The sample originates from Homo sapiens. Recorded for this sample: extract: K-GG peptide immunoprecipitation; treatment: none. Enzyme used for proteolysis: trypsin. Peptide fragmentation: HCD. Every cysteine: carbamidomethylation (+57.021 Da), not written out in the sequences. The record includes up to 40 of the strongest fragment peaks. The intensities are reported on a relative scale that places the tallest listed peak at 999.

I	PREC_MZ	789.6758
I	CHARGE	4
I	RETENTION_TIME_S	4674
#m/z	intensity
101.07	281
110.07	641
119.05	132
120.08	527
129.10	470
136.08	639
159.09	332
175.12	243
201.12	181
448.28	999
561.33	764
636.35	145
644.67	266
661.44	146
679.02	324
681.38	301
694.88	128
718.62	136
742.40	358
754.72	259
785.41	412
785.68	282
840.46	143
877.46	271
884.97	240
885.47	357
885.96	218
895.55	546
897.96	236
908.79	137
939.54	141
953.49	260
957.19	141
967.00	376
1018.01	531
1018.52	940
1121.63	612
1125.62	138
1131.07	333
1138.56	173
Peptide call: RLGVQQSLGWVHYMIHEPEPHILLFR (probable, 90%)
Elemental formula: C147H223N41O35S
Calculated monoisotopic mass: 3154.6651 Da
Protein match: Cyclin-dependent kinases regulatory subunit 2 (CKS2, P33552)
Position in protein: 45-70
Peak labels:
101.07: immonium Q
110.07: immonium H
120.08: immonium F
136.08: immonium Y
159.09: immonium W
175.12: y(1)
201.12: int SL
448.28: y(7)++
561.33: y(9)++
644.67: y(15)+++
661.44: y(5)
679.02: b(17)+++
681.38: b(12)++
742.40: y(12)-NH3++
785.41: parent-NH3++++
884.97: b(15)++
885.47: b(15)++ isotope
895.55: y(7)
897.96: y(14)++
939.54: b(9)
953.49: b(16)++
1018.01: b(17)++
1121.63: y(9)
1125.62: b(10)
1131.07: b(19)++